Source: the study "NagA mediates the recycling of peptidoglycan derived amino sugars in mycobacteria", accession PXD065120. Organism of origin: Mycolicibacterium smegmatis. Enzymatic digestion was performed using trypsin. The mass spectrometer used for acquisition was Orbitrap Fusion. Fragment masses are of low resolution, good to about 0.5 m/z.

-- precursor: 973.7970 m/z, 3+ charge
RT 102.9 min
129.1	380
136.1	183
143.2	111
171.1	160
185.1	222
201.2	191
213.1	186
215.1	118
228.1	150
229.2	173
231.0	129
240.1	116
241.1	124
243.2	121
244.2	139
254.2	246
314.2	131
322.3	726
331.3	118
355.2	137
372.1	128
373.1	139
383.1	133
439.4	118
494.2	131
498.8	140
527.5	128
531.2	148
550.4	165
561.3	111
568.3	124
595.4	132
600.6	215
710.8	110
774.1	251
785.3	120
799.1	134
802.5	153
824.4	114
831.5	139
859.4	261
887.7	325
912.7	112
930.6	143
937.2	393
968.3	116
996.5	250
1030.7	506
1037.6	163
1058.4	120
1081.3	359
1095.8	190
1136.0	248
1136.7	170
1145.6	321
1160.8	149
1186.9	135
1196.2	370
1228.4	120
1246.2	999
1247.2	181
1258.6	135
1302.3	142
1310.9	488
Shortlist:
#1 KQDEVESMISAMAQLYVHGHDLDFR (very strong)
Modified residues: none; Molecular formula: C126H195N35O41S2; Precursor error: +0.0 ppm; Matched intensity: 27%; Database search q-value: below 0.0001; Precursor neutral mass: 2918.369 Da; Residues the ladder does not order: K1-Q2, E4-V5, E6-I9, S10-A11, M12-A13, Q14-L15, Y16-V17, H20-D21, L22-D23, F24-R25
Annotated peaks: 129.1 is b2++, 136.1 is imm. Y, 229.2 is a2, 322.3 is y2, 355.2 is b3-NH3, 372.1 is b3, 498.8 is y8++, 550.4 is y4, 568.3 is y14+++, 710.8 is b13++, 802.5 is y6, 831.5 is b15++, 859.4 is y7, 930.6 is y16++, 996.5 is y8, 1160.8 is y20++, 1258.6 is y10